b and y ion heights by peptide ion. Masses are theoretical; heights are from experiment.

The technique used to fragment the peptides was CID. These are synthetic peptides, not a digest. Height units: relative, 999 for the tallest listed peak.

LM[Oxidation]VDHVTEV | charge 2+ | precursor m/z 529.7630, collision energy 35
247.129 66 y2
261.127 128 b2
306.644 11 b5(2+)
348.177 89 y3
350.169 2 y6(2+)
356.178 20 b6(2+)
360.195 35 b3
406.702 106 b7(2+)
447.245 25 y4
471.223 999 b8(2+)
473.221 21 y8(2+)
475.222 28 b4
584.304 23 y5
612.281 51 b5
699.331 65 y6
711.349 236 b6
798.399 321 y7
812.397 388 b7
941.440 332 b8
945.435 26 y8

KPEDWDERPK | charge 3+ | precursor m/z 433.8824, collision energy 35
147.113 18 y1
178.102 1 b3(2+)
200.637 49 y3(2+)
226.155 71 b2
244.166 59 y2
265.158 879 y4(2+)
322.672 32 y5(2+)
328.656 21 b5(2+)
355.198 34 b3
386.169 20 b6(2+)
400.267 55 y3
415.711 579 y6(2+)
450.690 3 b7(2+)
470.225 229 b4
473.225 42 y7(2+)
528.741 89 b8(2+)
529.309 225 y4
537.746 101 y8(2+)
577.267 139 b9(2+)
586.273 999 y9(2+)
644.336 91 y5
656.304 25 b5
771.331 319 b6
830.416 15 y6
900.373 12 b7
945.442 23 y7
1056.474 1 b8
1074.485 2 y8

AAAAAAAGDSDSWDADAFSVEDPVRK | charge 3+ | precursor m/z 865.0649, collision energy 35
250.171 1 y4(2+)
285.156 24 b4
307.685 1 y5(2+)
356.193 55 b5
372.206 3 y6(2+)
402.282 2 y3
421.740 6 y7(2+)
427.230 115 b6
465.256 11 y8(2+)
498.267 87 b7
499.335 45 y4
538.790 9 y9(2+)
555.289 22 b8
574.309 8 y10(2+)
614.362 5 y5
631.822 7 y11(2+)
667.341 12 y12(2+)
670.315 20 b9
724.854 18 y13(2+)
743.405 11 y6
757.348 18 b10
817.894 85 y14(2+)
842.473 10 y7
872.374 2 b11
918.924 44 y16(2+)
929.505 12 y8
959.406 9 b12
962.440 109 y17(2+)
1019.953 197 y18(2+)
1048.464 999 y19(2+)
1076.573 13 y9
1083.982 549 y20(2+)
1119.501 414 y21(2+)
1145.486 8 b13
1147.611 24 y10
1155.019 225 y22(2+)
1190.538 33 y23(2+)
1224.041 5 b25(2+)
1226.057 20 y24(2+)
1260.513 8 b14
1261.575 1 y25(2+)
1262.638 2 y11
1331.550 6 b15
1333.675 5 y12
1446.577 2 b16
1448.702 1 y13
1517.614 6 b17
1664.682 3 b18
1751.714 1 b19

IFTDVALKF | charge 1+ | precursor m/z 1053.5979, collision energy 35
362.207 34 b3
407.265 94 y3
477.234 101 b4
478.302 172 y4
576.303 102 b5
577.371 202 y5
647.340 999 b6
692.398 67 y6
760.424 952 b7
793.445 156 y7
888.519 812 b8
940.514 50 y8

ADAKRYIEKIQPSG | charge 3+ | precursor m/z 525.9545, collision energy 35
163.071 16 y2
187.071 37 b2
258.108 18 b3
260.124 275 y3
315.184 15 y6(2+)
353.188 19 b6(2+)
386.203 20 b4
388.183 24 y4
409.730 147 b7(2+)
474.251 80 b8(2+)
501.267 687 y5
517.779 42 y9(2+)
538.298 52 b9(2+)
542.305 12 b5
594.840 140 b10(2+)
595.830 112 y10(2+)
629.362 81 y6
658.870 999 b11(2+)
659.878 374 y11(2+)
695.396 307 y12(2+)
705.368 10 b6
707.396 63 b12(2+)
750.912 31 b13(2+)
752.910 104 y13(2+)
758.404 96 y7
818.452 30 b7
871.488 14 y8
947.495 35 b8
1034.552 3 y9
1075.589 6 b9
1188.674 3 b10
1190.653 1 y10
1318.748 1 y11

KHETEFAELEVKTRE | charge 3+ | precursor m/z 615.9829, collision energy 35
198.106 10 b3(2+)
203.108 5 y3(2+)
266.161 26 b2
267.156 40 y4(2+)
304.162 18 y2
313.151 10 b5(2+)
316.690 72 y5(2+)
381.211 10 y6(2+)
395.204 14 b3
405.209 96 y3
422.203 17 b7(2+)
437.753 176 y7(2+)
486.725 82 b8(2+)
496.251 10 b4
502.275 29 y8(2+)
533.304 267 y4
537.793 42 y9(2+)
543.267 127 b9(2+)
607.788 491 b10(2+)
611.327 3 y10(2+)
625.294 10 b5
632.373 134 y5
657.322 36 b11(2+)
675.849 44 y11(2+)
721.370 18 b12(2+)
726.372 283 y12(2+)
761.415 114 y6
772.362 40 b6
790.894 535 y13(2+)
843.400 20 b7
849.944 35 b14(2+)
859.423 999 y14(2+)
874.499 49 y7
972.442 68 b8
1003.542 44 y8
1074.579 16 y9
1085.526 54 b9
1214.569 18 b10
1221.647 5 y10
1313.637 8 b11
1350.690 2 y11
1451.738 7 y12

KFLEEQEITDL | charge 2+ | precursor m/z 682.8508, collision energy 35
247.129 122 y2
276.171 9 b2
324.174 1 b5(2+)
348.177 185 y3
389.255 50 b3
452.724 22 b7(2+)
461.261 52 y4
509.266 97 b8(2+)
518.297 103 b4
559.790 115 b9(2+)
590.303 63 y5
617.304 999 b10(2+)
647.340 107 b5
718.362 54 y6
775.398 125 b6
847.404 63 y7
904.441 212 b7
976.447 49 y8
1017.525 673 b8
1089.531 19 y9
1118.573 376 b9
1233.600 72 b10
1236.599 6 y10

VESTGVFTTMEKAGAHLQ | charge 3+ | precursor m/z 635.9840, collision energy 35
199.113 1 y3(2+)
229.118 59 b2
260.160 3 y2
263.143 1 y5(2+)
316.150 8 b3
362.709 2 y7(2+)
397.219 3 y3
417.198 4 b4
427.230 2 y8(2+)
468.257 3 y4
474.219 4 b5
492.750 7 y9(2+)
525.278 7 y5
543.274 10 y10(2+)
573.288 11 b6
593.798 26 y11(2+)
596.315 11 y6
667.332 82 y12(2+)
691.337 4 b13(2+)
716.866 37 y13(2+)
720.356 7 b7
724.410 5 y7
745.377 124 y14(2+)
795.901 87 y15(2+)
821.404 25 b8
823.896 14 b16(2+)
839.417 999 y16(2+)
853.453 6 y8
880.438 49 b17(2+)
903.938 85 y17(2+)
922.452 1 b9
984.493 2 y9
1053.492 2 b10
1085.541 1 y10
1182.535 1 b11
1186.589 1 y11
1310.630 1 b12
1333.657 1 y12
1432.725 1 y13
1438.688 1 b14

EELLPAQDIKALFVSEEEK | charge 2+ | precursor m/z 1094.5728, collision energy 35
372.177 120 b3
405.198 38 y3
485.261 44 b4
526.269 57 y9(2+)
534.241 85 y4
569.311 25 b10(2+)
582.313 20 b5
590.316 25 y10(2+)
621.273 304 y5
646.858 34 y11(2+)
653.350 85 b6
661.372 32 b12(2+)
704.372 43 y12(2+)
720.341 217 y6
768.401 82 y13(2+)
781.409 73 b7
784.440 43 b14(2+)
803.920 67 y14(2+)
867.409 339 y7
892.477 76 b16(2+)
896.436 123 b8
908.988 314 y16(2+)
965.530 379 y17(2+)
980.494 221 y8
1021.520 191 b18(2+)
1030.052 161 y18(2+)
1051.531 533 y9
1137.615 38 b10
1179.626 298 y10
1208.652 181 b11
1292.710 581 y11
1321.736 189 b12
1407.737 296 y12
1468.805 134 b13
1535.795 122 y13
1567.873 99 b14
1606.832 67 y14
1654.905 30 b15
1703.885 999 y15
1783.948 32 b16
1816.969 45 y16
1912.990 31 b17
1930.053 3 y17